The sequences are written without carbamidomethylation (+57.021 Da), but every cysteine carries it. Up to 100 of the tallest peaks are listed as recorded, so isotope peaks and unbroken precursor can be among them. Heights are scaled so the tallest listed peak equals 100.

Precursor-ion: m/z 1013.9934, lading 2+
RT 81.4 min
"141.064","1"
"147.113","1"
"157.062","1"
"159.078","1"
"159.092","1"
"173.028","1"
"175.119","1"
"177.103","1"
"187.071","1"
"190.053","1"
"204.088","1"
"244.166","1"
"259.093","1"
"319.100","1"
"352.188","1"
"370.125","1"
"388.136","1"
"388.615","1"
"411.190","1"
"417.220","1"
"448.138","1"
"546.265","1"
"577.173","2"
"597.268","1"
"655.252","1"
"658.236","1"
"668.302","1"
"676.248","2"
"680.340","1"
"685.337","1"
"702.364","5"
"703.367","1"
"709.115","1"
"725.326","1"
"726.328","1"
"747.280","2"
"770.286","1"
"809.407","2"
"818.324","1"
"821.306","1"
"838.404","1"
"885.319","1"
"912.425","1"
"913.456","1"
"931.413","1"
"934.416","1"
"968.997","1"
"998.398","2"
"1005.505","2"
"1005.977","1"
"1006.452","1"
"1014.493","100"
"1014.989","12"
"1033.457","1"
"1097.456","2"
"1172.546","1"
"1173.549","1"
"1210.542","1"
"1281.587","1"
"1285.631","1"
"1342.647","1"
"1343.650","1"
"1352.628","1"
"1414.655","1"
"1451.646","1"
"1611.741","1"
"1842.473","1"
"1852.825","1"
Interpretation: [-17.0265]-QLGEWAGLCVLDREGNAR
Estimated confidence: 99%
Modified residues: cyclisation to pyroglutamate on the N-terminus
Elemental formula: C86H135N27O28S
Explained intensity: 12%
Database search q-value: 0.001
Protein match: 40S ribosomal protein S12 (SMACR_02194, A0A8S8ZUY9)
Protein positions: 100-117
Observed mass: 2025.972 Da
Assignments: [(175.119, "y1"), (417.220, "y4"), (546.265, "y5"), (702.364, "y6"), (680.340, "y12++"), (411.190, "b4"), (597.268, "b5"), (668.302, "b6"), (725.326, "b7"), (838.404, "b8"), (685.337, "y6-NH3"), (913.456, "y8-NH3"), (1172.546, "y10-NH3"), (1285.631, "y11-NH3"), (1342.647, "y12-NH3"), (159.092, "Imm-W"), (703.367, "y6 iso1"), (726.328, "b7 iso1"), (1173.549, "y10-NH3 iso1"), (1343.650, "y12-NH3 iso1")]

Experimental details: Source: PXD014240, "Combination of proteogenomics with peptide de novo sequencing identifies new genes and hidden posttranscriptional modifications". Taxon: Sordaria macrospora. Conditions of this sample: strain: R19027 (wild type); genotype: wild type; genome: PRJNA391581; material: mycelium; time: 7 days; medium: BMM liquid medium; method: trypsin digestion, pH 8. Enzymatic digestion was performed using trypsin.